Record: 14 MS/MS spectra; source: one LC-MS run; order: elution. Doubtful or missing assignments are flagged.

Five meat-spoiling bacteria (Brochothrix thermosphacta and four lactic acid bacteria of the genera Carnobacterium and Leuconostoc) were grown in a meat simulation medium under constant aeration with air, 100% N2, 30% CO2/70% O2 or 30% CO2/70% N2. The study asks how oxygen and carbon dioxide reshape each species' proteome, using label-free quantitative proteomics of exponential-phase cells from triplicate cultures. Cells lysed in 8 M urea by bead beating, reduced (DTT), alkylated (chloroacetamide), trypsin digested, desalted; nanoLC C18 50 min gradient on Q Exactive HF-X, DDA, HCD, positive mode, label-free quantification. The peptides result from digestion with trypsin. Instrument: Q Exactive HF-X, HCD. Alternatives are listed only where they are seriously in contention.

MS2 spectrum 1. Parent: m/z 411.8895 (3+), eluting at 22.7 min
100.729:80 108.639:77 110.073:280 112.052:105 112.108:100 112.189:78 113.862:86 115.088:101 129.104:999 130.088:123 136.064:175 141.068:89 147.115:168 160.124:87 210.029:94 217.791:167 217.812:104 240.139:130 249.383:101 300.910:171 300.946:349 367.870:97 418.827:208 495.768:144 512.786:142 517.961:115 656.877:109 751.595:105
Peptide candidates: unknown

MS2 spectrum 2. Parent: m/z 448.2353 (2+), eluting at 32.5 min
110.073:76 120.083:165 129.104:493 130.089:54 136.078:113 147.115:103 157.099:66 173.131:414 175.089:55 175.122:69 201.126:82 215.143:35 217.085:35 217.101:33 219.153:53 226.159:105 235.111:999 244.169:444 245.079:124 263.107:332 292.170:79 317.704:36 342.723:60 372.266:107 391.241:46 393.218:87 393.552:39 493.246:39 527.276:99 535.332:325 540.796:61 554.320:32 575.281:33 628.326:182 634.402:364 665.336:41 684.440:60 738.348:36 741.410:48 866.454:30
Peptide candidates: no confident match

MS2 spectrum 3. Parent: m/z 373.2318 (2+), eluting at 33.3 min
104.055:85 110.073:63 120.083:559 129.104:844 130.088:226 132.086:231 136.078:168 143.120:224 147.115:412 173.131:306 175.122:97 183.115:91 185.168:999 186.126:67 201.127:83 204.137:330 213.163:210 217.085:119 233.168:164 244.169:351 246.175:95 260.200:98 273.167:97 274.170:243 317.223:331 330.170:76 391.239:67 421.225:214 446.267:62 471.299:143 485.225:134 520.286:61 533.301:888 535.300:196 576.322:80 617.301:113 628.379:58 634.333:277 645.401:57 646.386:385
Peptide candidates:
1. VLSELGK	high, 95%
Elemental formula: C33H60N8O11
Calculated monoisotopic mass: 744.4382 Da
Order not shown by the fragments: none
Marked peaks:
| m/z | ion |
|---|---|
| 147.12 | y1 |
| 204.14 | y2 |
| 317.22 | y3 |
| 446.27 | y4 |
| 533.30 | y5 |
| 646.39 | y6 |
| 213.16 | b2 |
| 129.10 | y1-H2O |
| 130.09 | y1-NH3 |
| 186.13 | y2-H2O |
| 628.38 | y6-H2O |
| 185.17 | a2 |
| 173.13 | internal LS-CO |
| 183.12 | internal LS-H2O |
| 201.13 | internal LS |
| 217.09 | internal SE |
| 330.17 | internal LSE |

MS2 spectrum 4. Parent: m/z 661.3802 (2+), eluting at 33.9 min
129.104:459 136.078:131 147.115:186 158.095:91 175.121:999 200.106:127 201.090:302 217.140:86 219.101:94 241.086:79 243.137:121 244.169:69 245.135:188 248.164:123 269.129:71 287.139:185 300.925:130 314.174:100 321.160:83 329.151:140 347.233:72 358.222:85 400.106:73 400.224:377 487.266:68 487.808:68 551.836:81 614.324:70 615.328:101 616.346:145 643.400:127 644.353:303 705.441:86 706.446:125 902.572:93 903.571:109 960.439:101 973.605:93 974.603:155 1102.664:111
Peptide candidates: no peptide assigned

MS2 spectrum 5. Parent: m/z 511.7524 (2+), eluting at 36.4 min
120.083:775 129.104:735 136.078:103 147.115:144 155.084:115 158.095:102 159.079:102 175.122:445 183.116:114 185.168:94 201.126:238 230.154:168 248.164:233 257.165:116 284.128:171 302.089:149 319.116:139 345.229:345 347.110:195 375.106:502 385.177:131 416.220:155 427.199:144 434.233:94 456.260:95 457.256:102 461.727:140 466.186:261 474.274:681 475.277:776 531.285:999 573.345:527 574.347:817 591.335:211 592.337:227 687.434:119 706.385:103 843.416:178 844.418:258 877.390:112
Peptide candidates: unassigned

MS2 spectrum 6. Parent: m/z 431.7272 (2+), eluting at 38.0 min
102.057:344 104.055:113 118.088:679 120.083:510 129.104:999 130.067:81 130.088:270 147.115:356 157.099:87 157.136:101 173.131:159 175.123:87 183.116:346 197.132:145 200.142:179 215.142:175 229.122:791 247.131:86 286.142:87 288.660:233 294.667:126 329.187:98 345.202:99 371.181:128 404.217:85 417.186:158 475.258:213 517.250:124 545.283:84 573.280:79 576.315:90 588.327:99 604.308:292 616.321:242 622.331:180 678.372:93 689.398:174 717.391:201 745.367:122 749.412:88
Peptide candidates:
1. AKEMGVEV	moderate, 75%
Marked peaks:
| m/z | ion |
|---|---|
| 118.09 | y1 |
| 247.13 | y2 |
| 200.14 | b2 |
| 329.19 | b3 |
| 517.25 | b5 |
| 616.32 | b6 |
| 745.37 | b7 |
| 229.12 | y2-H2O |
| 183.12 | b2-NH3 |
| 588.33 | a6 |
| 286.14 | internal GVE |
| 417.19 | internal EMGV |
| 102.06 | imm. E |
| 104.06 | imm. M |

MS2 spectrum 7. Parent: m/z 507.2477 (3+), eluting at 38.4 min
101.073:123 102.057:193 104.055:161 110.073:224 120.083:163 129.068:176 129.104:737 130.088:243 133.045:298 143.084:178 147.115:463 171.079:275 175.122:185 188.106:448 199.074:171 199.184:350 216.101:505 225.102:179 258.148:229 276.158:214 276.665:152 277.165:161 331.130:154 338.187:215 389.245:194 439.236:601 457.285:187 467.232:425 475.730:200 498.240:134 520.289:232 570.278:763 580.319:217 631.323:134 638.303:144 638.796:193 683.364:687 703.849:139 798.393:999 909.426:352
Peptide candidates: not identified

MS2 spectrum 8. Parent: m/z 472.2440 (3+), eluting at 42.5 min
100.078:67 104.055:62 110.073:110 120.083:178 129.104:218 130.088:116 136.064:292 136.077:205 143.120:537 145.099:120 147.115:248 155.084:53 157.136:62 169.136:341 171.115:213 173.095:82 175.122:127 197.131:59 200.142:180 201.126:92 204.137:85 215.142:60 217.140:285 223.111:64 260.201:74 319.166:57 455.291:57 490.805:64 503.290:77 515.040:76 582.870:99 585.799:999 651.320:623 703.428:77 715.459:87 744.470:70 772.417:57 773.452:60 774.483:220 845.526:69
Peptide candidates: none found

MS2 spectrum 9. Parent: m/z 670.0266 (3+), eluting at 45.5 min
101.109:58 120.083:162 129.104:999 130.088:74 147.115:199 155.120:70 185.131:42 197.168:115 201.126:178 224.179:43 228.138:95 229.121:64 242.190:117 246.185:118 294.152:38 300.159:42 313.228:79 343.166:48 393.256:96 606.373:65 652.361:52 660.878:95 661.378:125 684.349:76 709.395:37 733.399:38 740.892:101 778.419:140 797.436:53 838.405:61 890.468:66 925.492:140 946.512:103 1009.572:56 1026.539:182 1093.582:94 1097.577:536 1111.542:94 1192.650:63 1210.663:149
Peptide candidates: none found

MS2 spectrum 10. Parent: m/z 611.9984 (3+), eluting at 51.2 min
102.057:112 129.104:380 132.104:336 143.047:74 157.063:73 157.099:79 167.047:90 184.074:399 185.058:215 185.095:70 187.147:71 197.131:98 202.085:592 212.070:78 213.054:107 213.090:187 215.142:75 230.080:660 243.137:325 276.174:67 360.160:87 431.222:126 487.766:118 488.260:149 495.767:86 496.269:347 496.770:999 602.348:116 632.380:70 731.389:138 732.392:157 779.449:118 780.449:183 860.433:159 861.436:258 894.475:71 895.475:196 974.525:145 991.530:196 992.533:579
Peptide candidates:
1. GVEYANLLDVEENKIK	very low, 30%
Marked peaks:
| m/z | ion |
|---|---|
| 974.53 | y8 |
| 487.77 | y8(2+) |
| 157.10 | b2 |
| 129.10 | a2 |

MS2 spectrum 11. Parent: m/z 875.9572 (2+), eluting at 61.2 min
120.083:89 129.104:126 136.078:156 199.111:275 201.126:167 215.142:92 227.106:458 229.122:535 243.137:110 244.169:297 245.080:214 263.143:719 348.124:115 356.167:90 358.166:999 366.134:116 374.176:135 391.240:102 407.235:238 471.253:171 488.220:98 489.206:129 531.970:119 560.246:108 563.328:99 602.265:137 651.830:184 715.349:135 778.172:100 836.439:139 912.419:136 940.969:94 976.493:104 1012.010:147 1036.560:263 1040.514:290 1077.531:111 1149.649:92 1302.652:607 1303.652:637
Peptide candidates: unidentified

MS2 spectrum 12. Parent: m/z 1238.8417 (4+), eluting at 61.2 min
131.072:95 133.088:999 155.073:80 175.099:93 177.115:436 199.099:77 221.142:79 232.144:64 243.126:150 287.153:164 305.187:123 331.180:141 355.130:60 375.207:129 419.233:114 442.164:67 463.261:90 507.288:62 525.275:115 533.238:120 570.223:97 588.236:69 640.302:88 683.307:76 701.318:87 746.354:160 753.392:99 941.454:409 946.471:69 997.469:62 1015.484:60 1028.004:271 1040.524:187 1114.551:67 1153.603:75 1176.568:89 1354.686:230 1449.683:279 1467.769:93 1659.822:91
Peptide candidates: no confident match

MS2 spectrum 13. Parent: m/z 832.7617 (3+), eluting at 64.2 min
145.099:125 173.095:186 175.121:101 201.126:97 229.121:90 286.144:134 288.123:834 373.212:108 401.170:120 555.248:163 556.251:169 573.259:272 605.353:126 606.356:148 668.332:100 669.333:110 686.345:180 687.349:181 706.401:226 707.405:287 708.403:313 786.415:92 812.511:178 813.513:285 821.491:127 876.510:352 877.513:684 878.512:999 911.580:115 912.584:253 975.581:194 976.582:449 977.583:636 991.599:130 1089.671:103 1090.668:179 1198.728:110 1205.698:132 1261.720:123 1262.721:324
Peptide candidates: unidentified

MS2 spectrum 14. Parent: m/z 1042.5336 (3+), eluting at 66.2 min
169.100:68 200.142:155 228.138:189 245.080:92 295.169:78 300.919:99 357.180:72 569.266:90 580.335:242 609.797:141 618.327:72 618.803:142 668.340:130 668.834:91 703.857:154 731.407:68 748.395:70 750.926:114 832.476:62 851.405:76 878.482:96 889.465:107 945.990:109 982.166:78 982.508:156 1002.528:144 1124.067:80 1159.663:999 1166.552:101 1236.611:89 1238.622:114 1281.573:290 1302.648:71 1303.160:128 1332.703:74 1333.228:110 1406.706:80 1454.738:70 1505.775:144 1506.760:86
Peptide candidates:
1. HQITENQWEDPKVTALLNELDEINLY	low, 60%
Marked peaks:
| m/z | ion |
|---|---|
| 295.17 | y2 |
| 851.41 | b7 |
| 1166.55 | b9 |
| 1281.57 | b10 |
| 945.99 | b16(2+) |
| 1002.53 | b17(2+) |
| 1124.07 | b19(2+) |
| 1302.65 | b22(2+) |
| 1303.16 | b22(2+) iso1 |